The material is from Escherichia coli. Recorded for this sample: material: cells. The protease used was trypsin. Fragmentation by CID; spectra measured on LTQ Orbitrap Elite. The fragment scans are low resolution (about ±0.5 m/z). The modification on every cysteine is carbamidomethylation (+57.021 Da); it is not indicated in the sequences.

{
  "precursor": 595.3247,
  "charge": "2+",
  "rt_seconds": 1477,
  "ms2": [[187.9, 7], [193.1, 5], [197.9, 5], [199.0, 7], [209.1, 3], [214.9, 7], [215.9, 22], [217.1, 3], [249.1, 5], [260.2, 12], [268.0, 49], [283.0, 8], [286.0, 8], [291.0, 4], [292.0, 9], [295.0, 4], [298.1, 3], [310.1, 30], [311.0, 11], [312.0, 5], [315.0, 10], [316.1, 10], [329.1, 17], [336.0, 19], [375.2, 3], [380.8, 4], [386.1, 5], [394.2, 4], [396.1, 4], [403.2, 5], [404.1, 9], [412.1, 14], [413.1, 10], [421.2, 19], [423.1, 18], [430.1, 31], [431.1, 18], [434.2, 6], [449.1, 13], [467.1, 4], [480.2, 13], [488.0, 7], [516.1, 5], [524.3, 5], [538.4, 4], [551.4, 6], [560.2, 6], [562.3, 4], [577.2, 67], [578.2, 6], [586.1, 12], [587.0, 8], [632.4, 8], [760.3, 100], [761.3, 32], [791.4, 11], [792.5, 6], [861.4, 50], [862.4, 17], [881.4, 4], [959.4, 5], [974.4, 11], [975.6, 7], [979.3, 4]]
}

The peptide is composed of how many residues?
Residues: 10.

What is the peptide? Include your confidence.
NTLTPTQMRK [very high, 99%]

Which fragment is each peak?
760.3	y6
861.4	y7
761.3	y6 isotope
430.1	b4
215.9	b2
862.4	y7 isotope
329.1	b3
412.1	b4-H2O
586.1	prec-H2O++
974.4	y8
286.0	y2-NH3
187.9	a2
199.0	b2-NH3
434.2	y3
197.9	b2-H2O
562.3	y4